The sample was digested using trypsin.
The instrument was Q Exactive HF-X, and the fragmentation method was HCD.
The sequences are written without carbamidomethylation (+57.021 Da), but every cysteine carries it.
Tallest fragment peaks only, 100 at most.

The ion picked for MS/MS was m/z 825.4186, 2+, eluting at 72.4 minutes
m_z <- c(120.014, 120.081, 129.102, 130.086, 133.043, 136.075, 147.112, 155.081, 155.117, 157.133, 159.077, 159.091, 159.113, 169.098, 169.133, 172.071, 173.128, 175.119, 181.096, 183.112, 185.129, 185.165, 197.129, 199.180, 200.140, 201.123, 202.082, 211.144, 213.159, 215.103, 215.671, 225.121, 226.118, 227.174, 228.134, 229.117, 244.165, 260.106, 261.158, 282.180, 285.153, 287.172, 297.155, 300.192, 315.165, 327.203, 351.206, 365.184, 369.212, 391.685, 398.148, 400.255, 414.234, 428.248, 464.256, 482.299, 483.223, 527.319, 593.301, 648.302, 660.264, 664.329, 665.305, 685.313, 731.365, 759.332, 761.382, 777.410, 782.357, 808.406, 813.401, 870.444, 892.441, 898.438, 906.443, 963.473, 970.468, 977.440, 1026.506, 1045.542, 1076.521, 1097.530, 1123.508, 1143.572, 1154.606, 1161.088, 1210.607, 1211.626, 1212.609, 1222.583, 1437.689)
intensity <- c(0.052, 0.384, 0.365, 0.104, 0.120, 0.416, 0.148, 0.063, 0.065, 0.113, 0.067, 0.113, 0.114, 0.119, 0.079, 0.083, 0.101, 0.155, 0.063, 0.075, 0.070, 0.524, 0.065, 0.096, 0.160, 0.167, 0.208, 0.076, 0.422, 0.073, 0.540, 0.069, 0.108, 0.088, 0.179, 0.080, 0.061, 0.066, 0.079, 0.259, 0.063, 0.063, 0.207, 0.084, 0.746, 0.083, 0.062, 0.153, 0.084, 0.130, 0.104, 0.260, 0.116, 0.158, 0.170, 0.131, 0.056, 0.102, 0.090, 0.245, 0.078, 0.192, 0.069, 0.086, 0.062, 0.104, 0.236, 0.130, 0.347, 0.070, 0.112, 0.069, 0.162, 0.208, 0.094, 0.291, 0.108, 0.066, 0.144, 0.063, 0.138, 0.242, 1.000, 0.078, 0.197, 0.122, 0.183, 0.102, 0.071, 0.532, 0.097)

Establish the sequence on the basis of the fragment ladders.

The precursor, m/z 825.4186 with charge state 2+, has neutral mass 1648.823 Da.

y fragments, read from the C-terminus, starting with one water and one proton (19.018):
y1 147.112: +128.094 = K
y3 365.184: +218.072 = a gap, perhaps A + M(+15.99), or M + S
y4 464.256: +99.072 = V
y5 593.301: +129.045 = E
y6 664.329: +71.028 = A
y7 777.410: +113.081 = L/I
y8 892.441: +115.031 = D
y9 963.473: +71.032 = A
y10 1123.508: +160.035 = C(+57.02)
y11 1222.583: +99.075 = V
Spacing between the final y ion and MH+: 427.25 = a gap (residues unknown)

The b series is read from the N-terminus and starts from a proton (1.007):
b2 201.123: +200.116 = a gap, perhaps L/I + S, or T + V
b3 315.165: +114.042 = N
b4 428.248: +113.083 = L/I
b5 527.319: +99.071 = V

Partial sequence: <gap 200.116>NLVCADLAEV<gap 218.072>K. Leu and Ile weigh the same, so both are written L.

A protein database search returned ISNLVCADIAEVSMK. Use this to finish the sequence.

IS accounts for the 200.116 gap (calc. 200.116).
SM accounts for the 218.072 gap (calc. 218.073).
Total: 1648.816 Da calculated, 1648.823 Da from the precursor.

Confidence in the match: 99%
Matched peaks: y1-H2O at 129.102; y1-NH3 at 130.086; immonium C(cam) at 133.043; y1 at 147.112; a2 at 173.128; b2-H2O at 183.112; b2 at 201.123; a3 at 287.172; b3-H2O at 297.155; b3 at 315.165; internal NLV at 327.203; y3 at 365.184; a4 at 400.255; internal SNLV at 414.234; b4 at 428.248; y4 at 464.256; b5 at 527.319; y5 at 593.301; y6 at 664.329; y7 at 777.410; y8 at 892.441; y9 at 963.473; y10 at 1123.508; y11 at 1222.583